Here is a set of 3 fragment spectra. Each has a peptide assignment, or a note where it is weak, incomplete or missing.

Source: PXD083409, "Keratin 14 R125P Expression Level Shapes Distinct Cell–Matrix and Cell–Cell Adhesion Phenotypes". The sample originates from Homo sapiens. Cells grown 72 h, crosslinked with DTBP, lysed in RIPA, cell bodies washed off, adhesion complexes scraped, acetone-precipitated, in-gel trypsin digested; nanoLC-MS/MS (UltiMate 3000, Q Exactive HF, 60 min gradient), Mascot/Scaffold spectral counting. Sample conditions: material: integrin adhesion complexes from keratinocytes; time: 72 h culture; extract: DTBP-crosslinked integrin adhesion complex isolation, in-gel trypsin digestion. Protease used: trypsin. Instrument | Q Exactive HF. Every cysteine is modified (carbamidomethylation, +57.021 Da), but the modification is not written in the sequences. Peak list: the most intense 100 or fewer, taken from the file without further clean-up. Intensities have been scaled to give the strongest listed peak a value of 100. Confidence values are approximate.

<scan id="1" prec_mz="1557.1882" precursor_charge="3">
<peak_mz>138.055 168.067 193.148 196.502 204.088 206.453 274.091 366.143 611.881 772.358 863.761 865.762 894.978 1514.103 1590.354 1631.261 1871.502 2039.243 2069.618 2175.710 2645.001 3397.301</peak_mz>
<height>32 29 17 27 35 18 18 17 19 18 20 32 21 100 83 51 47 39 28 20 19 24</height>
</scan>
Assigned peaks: nothing assigned
First choice: no confident match

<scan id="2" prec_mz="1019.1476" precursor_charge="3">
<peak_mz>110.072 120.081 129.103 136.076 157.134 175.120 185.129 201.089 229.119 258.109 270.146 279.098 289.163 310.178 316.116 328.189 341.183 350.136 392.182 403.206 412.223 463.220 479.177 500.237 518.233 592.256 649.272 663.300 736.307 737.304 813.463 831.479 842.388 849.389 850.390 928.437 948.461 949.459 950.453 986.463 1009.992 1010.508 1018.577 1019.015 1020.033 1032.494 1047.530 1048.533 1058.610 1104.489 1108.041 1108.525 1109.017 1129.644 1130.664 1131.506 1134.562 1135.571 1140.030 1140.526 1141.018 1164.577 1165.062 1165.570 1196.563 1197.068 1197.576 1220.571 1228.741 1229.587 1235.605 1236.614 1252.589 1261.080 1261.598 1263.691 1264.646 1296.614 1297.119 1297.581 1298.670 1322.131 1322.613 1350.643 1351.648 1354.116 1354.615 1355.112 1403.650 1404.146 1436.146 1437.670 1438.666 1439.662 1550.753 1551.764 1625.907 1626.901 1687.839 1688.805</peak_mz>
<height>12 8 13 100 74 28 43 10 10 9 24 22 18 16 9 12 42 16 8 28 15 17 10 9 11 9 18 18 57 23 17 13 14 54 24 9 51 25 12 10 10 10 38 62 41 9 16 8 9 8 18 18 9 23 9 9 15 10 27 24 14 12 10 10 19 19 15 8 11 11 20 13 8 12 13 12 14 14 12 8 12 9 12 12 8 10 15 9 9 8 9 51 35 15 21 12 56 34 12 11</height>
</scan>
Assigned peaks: nothing assigned
First choice: no reliable match

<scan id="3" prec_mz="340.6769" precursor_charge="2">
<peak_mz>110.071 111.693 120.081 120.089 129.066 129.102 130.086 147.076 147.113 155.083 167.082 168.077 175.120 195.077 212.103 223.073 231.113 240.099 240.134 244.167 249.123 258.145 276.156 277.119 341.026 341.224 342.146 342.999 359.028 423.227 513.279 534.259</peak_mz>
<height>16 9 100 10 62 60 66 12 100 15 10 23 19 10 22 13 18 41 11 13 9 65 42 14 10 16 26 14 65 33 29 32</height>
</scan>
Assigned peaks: nothing assigned
First choice: unknown